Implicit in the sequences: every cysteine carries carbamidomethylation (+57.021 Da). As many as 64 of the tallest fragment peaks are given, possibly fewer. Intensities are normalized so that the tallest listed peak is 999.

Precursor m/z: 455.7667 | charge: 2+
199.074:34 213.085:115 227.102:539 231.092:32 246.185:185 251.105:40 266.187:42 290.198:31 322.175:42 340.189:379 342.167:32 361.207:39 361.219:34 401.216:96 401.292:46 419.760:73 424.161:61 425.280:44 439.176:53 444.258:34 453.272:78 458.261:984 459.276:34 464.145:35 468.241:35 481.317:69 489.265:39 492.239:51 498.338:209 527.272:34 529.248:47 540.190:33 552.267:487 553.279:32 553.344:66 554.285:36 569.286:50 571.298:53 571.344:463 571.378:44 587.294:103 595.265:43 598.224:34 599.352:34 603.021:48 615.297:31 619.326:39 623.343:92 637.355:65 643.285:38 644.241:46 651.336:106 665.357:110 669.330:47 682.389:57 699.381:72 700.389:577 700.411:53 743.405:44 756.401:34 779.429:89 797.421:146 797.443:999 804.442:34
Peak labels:
ion	m/z
y2+	246.185
y3+	361.207
y4+	458.261
y5+	571.344
y6+	700.389
y7+	797.443
b3+	340.189
b4+	453.272
b6+	665.357
y5-H2O+	553.344
y6-H2O+	682.389
y7-H2O+	779.429
b3-H2O+	322.175
a4+	425.280
a6+	637.355
internal-PE	227.102
internal-PELPD	552.267
internal-PELPDV	651.336
Call: LPELPDVK
How sure: near certain, 99%
Calculated monoisotopic mass: 909.5171 Da
Precursor error: +1.9 ppm
Bonds covered: 6 of 7
Organism: Brucella abortus
Observed mass: 909.519 Da

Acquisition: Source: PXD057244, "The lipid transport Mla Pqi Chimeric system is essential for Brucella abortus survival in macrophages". Sampled organism(s): Brucella abortus. The sample: material: cell lysate; extract: Strep-tag affinity pull-down of MpcA (MagStrep XT beads). Cleavage enzyme: trypsin. The experiment used timsTOF Pro as its mass spectrometer.